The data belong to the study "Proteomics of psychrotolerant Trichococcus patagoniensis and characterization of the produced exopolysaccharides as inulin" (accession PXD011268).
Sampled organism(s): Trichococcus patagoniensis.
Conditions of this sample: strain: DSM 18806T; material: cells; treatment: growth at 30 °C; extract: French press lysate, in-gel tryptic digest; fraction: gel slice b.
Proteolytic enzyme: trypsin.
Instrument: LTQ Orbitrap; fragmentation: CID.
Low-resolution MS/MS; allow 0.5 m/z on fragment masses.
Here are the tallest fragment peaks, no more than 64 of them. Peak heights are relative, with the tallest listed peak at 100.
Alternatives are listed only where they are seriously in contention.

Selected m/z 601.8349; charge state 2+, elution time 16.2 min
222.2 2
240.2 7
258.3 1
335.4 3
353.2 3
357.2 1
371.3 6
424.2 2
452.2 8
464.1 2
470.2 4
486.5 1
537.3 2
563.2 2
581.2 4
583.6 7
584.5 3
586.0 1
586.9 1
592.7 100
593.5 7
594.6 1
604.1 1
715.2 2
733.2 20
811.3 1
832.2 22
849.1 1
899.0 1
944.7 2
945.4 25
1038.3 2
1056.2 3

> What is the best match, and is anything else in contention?
EKLVETENLK
Estimated confidence: confident
Close rivals: -

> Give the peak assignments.
240.2 = b2-18, 353.2 = b3-18, 371.3 = b3, 452.2 = b4-18, 470.2 = b4, 537.3 = y9^2+, 581.2 = b5-18, 592.7 = parent-18^2+, 733.2 = y6, 832.2 = y7, 945.4 = y8, 1038.3 = b9-18

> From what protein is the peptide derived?
Serine--tRNA ligase (serS, A0A2T5IIC9), residues 40 to 49.

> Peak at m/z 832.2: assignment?
For m/z 832.2, the assignment is y7: the last 7 residues (VETENLK), charge 1+.

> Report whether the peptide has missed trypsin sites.
Number missed: 1, directly after K2.